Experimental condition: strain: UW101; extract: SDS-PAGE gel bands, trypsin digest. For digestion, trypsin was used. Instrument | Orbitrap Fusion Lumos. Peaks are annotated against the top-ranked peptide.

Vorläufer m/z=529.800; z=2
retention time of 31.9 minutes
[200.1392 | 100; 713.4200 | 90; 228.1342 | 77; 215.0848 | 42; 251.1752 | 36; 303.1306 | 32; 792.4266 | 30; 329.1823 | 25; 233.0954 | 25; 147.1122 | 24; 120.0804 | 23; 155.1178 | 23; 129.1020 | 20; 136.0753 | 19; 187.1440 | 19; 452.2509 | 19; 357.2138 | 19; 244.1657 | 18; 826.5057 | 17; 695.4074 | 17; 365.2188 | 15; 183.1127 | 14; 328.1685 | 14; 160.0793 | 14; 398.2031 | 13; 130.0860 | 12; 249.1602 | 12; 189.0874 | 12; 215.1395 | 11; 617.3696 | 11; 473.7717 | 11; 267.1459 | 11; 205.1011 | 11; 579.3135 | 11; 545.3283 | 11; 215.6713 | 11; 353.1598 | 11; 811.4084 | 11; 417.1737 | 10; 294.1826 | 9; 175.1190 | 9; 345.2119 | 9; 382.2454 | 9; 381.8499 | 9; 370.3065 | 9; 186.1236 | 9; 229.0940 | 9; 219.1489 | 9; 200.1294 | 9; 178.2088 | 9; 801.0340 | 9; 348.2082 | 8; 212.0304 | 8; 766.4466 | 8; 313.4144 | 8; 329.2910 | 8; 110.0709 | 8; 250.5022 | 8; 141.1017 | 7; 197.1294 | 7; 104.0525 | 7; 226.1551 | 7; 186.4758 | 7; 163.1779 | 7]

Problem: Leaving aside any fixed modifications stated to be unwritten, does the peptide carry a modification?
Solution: No, none.

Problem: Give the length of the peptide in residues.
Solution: Number of residues: 10.

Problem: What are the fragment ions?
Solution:
y1+: 147.11
y2+: 244.17
y3+: 345.21
y5+: 545.33
y7+: 713.42
y7++: 357.21
y8+: 826.51
b2+: 233.10
y1-H2O+: 129.10
y1-NH3+: 130.09
y2-H2O+: 226.16
y7-H2O+: 695.41
y7-H2O++: 348.21
b2-H2O+: 215.08
b3-H2O+: 328.17
a2+: 205.10
M immonium: 104.05

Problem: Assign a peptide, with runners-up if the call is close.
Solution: MTLPASITPK
Reliability: 0.99

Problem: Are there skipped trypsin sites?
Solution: The peptide contains none.

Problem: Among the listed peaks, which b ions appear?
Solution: b2.